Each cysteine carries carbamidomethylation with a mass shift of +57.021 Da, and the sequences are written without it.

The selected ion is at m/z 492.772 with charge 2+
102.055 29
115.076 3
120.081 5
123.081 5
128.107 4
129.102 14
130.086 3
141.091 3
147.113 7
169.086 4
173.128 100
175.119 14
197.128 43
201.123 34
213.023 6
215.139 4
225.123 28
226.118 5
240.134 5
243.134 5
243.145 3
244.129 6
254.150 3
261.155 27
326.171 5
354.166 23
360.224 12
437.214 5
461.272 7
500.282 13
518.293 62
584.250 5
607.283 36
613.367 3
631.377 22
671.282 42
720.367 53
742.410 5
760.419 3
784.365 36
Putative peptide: (pyro)-QLELGTVNK
Est. probability: 99%
Chemical formula: C43H73N11O15
Theoretical neutral mass: 983.5288 Da
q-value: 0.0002
Taxon: Homo sapiens
Residues the ladder does not order: Q1-L2
Assigned peaks:
102.055 29 immonium E
115.076 3 ?
120.081 5 ?
123.081 5 ?
128.107 4 ?
129.102 14 y1-H2O
130.086 3 y1-NH3
141.091 3 ?
147.113 7 y1
169.086 4 ?
173.128 100 ?
175.119 14 ?
197.128 43 a2
201.123 34 ?
213.023 6 ?
215.139 4 ?
225.123 28 b2
226.118 5 ?
240.134 5 ?
243.134 5 ?
243.145 3 y2-H2O
244.129 6 y2-NH3
254.150 3 ?
261.155 27 y2
326.171 5 a3
354.166 23 b3
360.224 12 y3
437.214 5 ?
461.272 7 y4
500.282 13 y5-H2O
518.293 62 y5
584.250 5 ?
607.283 36 ?
613.367 3 y6-H2O
631.377 22 y6
671.282 42 ?
720.367 53 ?
742.410 5 y7-H2O
760.419 3 y7
784.365 36 ?

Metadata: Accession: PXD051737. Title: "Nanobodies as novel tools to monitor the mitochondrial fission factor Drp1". Sampled organism(s): Homo sapiens. Sample conditions: strain: U2OS; material: cell lysate pull-down (bound fraction); extract: nanotrap immunoprecipitation. The protease used was trypsin. Instrument = Q Exactive HF. The peak lists were processed by MaxQuant, which moves fragments of known charge to their 1+ m/z.